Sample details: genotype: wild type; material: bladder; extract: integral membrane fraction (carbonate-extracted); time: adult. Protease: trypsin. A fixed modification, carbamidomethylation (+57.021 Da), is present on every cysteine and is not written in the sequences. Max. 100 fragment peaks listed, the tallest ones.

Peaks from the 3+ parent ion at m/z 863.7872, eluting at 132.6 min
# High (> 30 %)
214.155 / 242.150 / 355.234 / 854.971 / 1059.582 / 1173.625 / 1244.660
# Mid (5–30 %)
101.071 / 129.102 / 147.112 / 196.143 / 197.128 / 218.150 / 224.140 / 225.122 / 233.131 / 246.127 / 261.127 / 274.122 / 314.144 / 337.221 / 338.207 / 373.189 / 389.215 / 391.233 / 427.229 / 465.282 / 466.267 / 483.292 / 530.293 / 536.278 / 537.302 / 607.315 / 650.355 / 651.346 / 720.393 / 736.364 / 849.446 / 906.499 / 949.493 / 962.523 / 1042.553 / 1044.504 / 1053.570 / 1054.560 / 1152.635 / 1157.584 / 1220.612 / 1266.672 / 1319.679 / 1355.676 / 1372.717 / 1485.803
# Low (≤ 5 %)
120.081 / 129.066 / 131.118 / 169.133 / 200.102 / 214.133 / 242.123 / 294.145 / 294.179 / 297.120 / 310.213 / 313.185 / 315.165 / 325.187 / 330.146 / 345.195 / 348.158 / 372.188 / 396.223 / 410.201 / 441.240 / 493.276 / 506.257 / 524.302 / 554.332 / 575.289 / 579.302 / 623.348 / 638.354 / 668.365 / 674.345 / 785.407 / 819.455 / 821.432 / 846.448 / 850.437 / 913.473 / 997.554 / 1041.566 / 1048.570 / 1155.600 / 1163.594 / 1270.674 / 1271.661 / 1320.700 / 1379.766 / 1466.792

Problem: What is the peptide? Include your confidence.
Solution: CIVVEEGKEILVGDVGATITDPFK
Confidence: firm, 99%
Alternatives: none in contention

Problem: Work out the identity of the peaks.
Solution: 147.11: y1 | 294.18: y2 | 391.23: y3 | 506.26: y4 | 607.32: y5 | 720.39: y6 | 821.43: y7 | 949.49: y9 | 1048.57: y10 | 1163.59: y11 | 1220.61: y12 | 1319.68: y13 | 274.12: b2 | 373.19: b3 | 1044.50: b9 | 1157.58: b10 | 579.30: b10(2+) | 1270.67: b11 | 849.45: b16(2+) | 1042.55: b20(2+) | 129.10: y1-H2O | 651.35: y13-H2O(2+) | 246.13: a2 | 345.20: a3 | 315.17: internal-EGK | 120.08: Imm-F

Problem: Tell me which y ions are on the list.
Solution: y1, y2, y3, y4, y5, y6, y7, y9, y10, y11, y12 and y13.

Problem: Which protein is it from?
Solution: Destrin (Dstn, Q9R0P5), residues 46 to 69.

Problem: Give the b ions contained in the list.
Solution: b2, b3, b9, b10, b11, b16 and b20.

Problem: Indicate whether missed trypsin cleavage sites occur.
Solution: Missed after K8; count 1.